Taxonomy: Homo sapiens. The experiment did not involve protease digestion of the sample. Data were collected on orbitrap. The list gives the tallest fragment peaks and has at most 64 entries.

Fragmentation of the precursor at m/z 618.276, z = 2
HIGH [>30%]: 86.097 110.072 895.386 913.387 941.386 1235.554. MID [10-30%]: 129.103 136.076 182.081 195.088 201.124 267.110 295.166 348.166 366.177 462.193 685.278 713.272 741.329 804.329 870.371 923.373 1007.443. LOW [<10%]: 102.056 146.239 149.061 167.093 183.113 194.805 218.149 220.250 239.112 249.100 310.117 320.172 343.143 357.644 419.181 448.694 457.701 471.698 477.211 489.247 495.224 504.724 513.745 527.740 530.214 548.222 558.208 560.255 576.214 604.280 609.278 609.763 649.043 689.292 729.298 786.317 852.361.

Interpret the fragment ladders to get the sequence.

The precursor m/z of 618.276 at charge 2+ translates to a neutral mass of 1234.537 Da.

y series read C-terminus first; origin at water plus a proton (19.018):
y1 182.081: +163.063 = Y
y2 295.166: +113.085 = L/I
y4 489.247: +194.081 = tentatively G + H, order unknown
y5 604.280: +115.033 = D
y6 741.329: +137.049 = H
y7 870.371: +129.042 = E
y8 1007.443: +137.072 = H
How far from the last y ion to MH+? 228.10 = tentatively D + L/I, or E + V, or M + P, or N + N, order unknown

b series | from N-terminus | start H+ (1.007):
b? 366.177: +365.170 = a stretch of undetermined residues
b? 495.224: +129.047 = E
b? 804.329: +309.105 = a stretch of undetermined residues
b? 941.386: +137.057 = H
Last b ion to MH+ minus water: 276.15 = tentatively L/I + Y, order unknown

b 804.329 plus y 489.247 differs from the neutral mass plus two protons by 57.02 = G

What the steps support is [228.10]HEHDGHLY; they leave the rest open. I and L are not distinguished.

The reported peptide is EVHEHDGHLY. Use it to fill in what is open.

Gap 228.10 -> EV (228.111)
Whole peptide: calculated 1234.537 Da, measured 1234.537.

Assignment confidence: secure
Explained peaks: imm. H at 110.072 | imm. L/I at 86.097 | b_8 at 941.386 | a_8 at 913.387 | p at 1235.554 | b_3 at 366.177 | y_6 at 741.329 | a_2 at 201.124 | y_2 at 295.166 | b_3-H2O at 348.166 | y_8 at 1007.443 | internal-HE at 267.110 | b_8-H2O++ at 462.193 | internal-GH at 195.088 | b_8-H2O at 923.373 | y_7 at 870.371 | b_7 at 804.329 | imm. Y at 136.076 | y_1 at 182.081 | b_7-H2O at 786.317 | y_5 at 604.280 | internal-HDG at 310.117 | y_7-H2O at 852.361 | internal-GH-CO at 167.093 | b_4-H2O at 477.211 | b_4 at 495.224 | y_4 at 489.247 | p-NH3++ at 609.763 | b_6-H2O at 729.298 | internal-HE-H2O at 249.100 | p-H2O++ at 609.278 | b_9++ at 527.740 | a_1 at 102.056 | internal-HE-CO at 239.112